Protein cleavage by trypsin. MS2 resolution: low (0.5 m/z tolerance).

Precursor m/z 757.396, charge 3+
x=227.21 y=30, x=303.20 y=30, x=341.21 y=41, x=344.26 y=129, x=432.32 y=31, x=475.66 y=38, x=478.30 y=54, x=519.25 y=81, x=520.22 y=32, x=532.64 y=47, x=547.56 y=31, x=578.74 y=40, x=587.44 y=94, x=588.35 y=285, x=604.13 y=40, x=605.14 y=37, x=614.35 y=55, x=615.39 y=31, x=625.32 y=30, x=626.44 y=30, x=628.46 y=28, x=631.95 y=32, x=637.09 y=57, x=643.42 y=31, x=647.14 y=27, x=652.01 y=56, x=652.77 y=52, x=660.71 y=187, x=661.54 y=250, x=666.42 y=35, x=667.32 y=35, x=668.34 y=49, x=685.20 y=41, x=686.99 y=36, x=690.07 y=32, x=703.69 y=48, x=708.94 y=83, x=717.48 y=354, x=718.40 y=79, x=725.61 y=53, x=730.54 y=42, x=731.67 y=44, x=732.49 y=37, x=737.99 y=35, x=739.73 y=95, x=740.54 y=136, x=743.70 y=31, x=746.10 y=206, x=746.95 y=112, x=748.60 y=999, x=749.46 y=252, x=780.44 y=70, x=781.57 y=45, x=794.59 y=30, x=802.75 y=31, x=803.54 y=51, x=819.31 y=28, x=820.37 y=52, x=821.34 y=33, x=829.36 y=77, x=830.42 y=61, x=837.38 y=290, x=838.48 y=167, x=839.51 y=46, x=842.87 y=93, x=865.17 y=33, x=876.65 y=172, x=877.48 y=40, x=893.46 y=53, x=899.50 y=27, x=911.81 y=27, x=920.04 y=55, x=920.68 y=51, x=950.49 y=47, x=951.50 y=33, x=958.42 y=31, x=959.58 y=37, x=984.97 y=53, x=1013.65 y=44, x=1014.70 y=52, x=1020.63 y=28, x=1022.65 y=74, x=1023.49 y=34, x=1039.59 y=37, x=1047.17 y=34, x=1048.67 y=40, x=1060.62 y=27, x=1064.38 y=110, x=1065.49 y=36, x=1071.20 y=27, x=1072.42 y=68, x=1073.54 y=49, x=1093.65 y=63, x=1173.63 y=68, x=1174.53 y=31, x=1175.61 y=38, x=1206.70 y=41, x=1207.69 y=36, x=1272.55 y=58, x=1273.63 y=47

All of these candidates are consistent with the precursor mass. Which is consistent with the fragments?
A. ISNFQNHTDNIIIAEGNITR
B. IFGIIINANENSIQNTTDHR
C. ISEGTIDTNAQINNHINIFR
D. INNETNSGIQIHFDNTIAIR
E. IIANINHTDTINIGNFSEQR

IIANINHTDTINIGNFSEQR, choice E. Looking at matched b and y ions, we get 1 for A, 6 for B, 1 for C, 10 for D and 25 for E.

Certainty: fairly confident, 90%
Peak assignments:
| m/z | ion |
|---|---|
| 303.20 | y2 |
| 432.32 | y3 |
| 519.25 | y4 |
| 666.42 | y5 |
| 780.44 | y6 |
| 837.38 | y7 |
| 950.49 | y8 |
| 1064.38 | y9 |
| 227.21 | b2 |
| 1093.65 | b10 |
| 1206.70 | b11 |
| 660.71 | b12²⁺ |
| 717.48 | b13²⁺ |
| 746.10 | b14²⁺ |
| 876.65 | b16²⁺ |
| 520.22 | y4 isotope |
| 781.57 | y6 isotope |
| 838.48 | y7 isotope |
| 951.50 | y8 isotope |
| 1065.49 | y9 isotope |
| 1207.69 | b11 isotope |